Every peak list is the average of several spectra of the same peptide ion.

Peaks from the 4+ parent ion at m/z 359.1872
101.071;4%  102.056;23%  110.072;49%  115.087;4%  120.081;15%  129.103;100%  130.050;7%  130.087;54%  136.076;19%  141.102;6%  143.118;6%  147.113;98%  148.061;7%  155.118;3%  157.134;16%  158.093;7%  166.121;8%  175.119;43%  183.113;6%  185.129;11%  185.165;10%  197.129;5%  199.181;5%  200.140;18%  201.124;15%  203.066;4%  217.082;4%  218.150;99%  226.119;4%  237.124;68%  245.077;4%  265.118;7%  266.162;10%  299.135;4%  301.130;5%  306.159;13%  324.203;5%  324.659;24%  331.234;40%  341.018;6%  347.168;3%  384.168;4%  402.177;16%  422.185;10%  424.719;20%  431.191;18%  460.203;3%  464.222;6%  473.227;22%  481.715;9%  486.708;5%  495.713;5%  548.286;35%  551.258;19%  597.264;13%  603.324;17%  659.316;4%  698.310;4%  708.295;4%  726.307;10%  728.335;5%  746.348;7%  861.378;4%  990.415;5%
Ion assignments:
129.103 y1-H2O
218.150 y2
147.113 y1
237.124 a2
130.087 y1-NH3
110.072 Imm-H
331.234 y3
102.056 Imm-E
136.076 Imm-Y
431.191 b7 2+
200.140 y2-H2O
157.134 IA-CO internal
402.177 b3
201.124 y2-NH3
185.129 IA internal
266.162 HK internal
422.185 b7-H2O 2+
166.121 y3 2+
746.348 b6
265.118 b2
990.415 b8
728.335 b6-H2O
301.130 YH internal
495.713 b8 2+
486.708 b8-H2O 2+
659.316 b5
203.066 SD internal
245.077 DE internal
217.082 ES internal
861.378 b7
384.168 b3-H2O
460.203 KESD internal
Candidate: TYHKESDELIAK
Certainty: 0.99
Formula: C63H100N16O22 | Source protein: Triosephosphate isomerase (tpiA, P0A858) | Species: Escherichia coli

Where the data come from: Sample species: Escherichia coli. Ion dissociation was performed by HCD.